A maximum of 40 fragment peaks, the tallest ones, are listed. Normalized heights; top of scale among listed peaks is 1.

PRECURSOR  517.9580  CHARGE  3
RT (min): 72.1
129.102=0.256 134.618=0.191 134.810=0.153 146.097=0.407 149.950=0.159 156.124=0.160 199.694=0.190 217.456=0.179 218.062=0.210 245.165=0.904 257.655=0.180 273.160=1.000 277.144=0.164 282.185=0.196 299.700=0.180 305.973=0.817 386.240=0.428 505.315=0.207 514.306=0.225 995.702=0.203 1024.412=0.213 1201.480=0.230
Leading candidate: none found

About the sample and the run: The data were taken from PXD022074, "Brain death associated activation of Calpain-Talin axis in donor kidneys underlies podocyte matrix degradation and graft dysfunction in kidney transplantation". Derived from Homo sapiens. Conditions of this sample: run type: fraction series; material: kidney cortex biopsy, pooled; fraction: gel slice 14. Cleaved with trypsin. Instrument of acquisition: Q Exactive HF.